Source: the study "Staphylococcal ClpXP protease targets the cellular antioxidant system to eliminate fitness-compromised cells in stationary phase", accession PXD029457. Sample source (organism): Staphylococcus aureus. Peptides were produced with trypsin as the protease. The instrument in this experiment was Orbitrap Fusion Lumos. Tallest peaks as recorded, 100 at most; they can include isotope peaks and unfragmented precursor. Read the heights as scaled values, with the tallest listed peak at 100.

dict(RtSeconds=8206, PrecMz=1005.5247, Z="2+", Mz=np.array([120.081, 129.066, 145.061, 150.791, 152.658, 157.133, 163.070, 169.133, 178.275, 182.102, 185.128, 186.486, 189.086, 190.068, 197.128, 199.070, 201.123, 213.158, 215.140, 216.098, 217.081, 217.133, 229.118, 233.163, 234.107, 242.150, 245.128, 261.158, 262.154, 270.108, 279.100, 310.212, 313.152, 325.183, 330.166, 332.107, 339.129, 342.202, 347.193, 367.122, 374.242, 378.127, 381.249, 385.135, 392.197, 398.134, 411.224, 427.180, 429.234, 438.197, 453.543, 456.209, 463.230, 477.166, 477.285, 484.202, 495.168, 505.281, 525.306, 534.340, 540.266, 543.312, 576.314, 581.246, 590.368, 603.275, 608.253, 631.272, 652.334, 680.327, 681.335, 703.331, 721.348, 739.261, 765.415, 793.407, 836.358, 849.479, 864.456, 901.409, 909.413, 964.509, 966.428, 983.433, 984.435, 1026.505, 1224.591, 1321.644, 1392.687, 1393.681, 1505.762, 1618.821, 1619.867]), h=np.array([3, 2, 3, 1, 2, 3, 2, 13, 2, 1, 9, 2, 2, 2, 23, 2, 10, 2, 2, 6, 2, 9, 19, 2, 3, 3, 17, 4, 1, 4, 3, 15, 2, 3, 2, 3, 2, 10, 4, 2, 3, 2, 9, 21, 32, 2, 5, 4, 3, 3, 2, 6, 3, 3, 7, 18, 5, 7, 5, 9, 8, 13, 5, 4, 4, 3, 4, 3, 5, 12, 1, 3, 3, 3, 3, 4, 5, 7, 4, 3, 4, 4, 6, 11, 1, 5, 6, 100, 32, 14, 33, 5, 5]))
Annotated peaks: y4 (534.340), y7 (849.479), y8 (964.509), y10 (1224.591), y11 (1321.644), y12 (1392.687), y13 (1505.762), b2 (245.128), b3 (392.197), b4 (505.281), a2 (217.133), a4 (477.285), internal-LA-CO (157.133), internal-LA (185.128), internal-TD-CO (189.086), internal-TD-H2O (199.070), internal-VT (201.123), internal-IV (213.158), internal-TD (217.081), internal-DI (229.118), internal-FI-CO (233.163), internal-FI (261.158), internal-TDI (330.166), internal-FIL (374.242), internal-VTDI (429.234), F immonium (120.081), y12 iso1 (1393.681)
Peptide candidates: {"PFFILAPMEDVTDIVFR": 0.99}
PTMs: none | Molecular formula: C96H144N20O25S | Calculated mass: 2009.0332 Da | Error: +0.8 ppm | Share of listed intensity explained: 51% | Cleavages seen: 9 of 16 | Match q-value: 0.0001 | Species: Staphylococcus aureus | Measured neutral mass: 2009.035 Da